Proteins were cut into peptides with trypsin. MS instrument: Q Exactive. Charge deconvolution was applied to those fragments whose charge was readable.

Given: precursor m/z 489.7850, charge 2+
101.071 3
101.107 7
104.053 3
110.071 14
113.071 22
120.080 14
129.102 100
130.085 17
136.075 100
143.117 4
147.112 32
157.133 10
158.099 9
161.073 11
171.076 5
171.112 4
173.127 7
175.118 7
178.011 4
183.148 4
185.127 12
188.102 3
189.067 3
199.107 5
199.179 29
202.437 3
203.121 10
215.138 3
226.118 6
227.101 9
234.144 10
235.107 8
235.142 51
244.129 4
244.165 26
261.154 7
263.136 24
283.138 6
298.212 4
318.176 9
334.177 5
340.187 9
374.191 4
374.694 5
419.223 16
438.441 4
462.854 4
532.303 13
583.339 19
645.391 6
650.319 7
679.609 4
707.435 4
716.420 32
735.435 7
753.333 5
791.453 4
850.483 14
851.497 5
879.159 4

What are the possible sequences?
#1 VYAIITGNK: 99%

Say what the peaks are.
  129.102 y1-H2O
  136.075 Imm-Y
  235.142 a2
  716.420 y7
  147.112 y1
  263.136 b2
  130.085 y1-NH3
  419.223 y4
  532.303 y5
  185.127 int. AI
  157.133 int. AI-CO
  318.176 y3
  235.107 int. YA
  101.107 Imm-K
  261.154 y2
  645.391 y6
  334.177 b3
  244.129 y2-NH3
  298.212 int. AII
  215.138 int. IT

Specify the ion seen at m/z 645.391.
m/z 645.391 corresponds to y6, i.e. the last 6 residues (IITGNK), charge 1+.

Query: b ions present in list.
b2 and b3.

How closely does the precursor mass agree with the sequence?
Calc. m/z 489.7846, error +0.9 ppm.